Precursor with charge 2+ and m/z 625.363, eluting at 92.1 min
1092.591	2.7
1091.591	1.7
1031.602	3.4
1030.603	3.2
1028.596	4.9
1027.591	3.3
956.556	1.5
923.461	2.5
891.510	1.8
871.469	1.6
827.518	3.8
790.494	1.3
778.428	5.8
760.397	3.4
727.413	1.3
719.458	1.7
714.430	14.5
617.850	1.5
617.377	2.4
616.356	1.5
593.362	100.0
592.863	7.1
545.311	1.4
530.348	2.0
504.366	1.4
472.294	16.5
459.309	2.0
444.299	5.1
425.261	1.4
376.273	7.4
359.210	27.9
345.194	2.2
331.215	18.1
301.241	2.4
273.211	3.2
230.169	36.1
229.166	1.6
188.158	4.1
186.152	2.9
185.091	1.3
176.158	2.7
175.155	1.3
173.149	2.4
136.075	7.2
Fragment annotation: 376.273 [y(1)+ +K[+229.1629]], 778.428 [y(5)+], 891.510 [y(6)+ +L], 359.210 [b(1)+ +[+229.1629]-E], 472.294 [b(2)+ +L], 727.413 [b(5)+ +PSA], 459.309 [y(2)-CH4SO+], 530.348 [y(3)-CH4SO+], 617.377 [y(4)-CH4SO+], 714.430 [y(5)-CH4SO+], 827.518 [y(6)-CH4SO+], 331.215 [a(1)+], 444.299 [a(2)+], 593.362 [precursor-CH4SO++], 616.356 [precursor-H2O++], 230.169 [intact tag]
Peptide: [+229.1629]-ELPSAM[+15.9949]K[+229.1629] (confident)
Modified residues: a TMT 6/10/11-plex tag on the N-terminus, oxidation on M6 and a TMT 6/10/11-plex tag on K7
Molecular formula: C49[13C]8H98N10[15N]2O16S
Monoisotopic mass: 1248.7154 Da
Intensity explained: 77%
Bond coverage: 4 of 6
Precursor neutral mass: 1248.711 Da

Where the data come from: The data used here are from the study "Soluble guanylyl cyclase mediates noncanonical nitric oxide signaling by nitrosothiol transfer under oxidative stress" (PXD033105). Species listed for the study: Mus musculus and Rattus norvegicus. The digest was prepared with trypsin. Measurements were performed with Q Exactive HF as the instrument.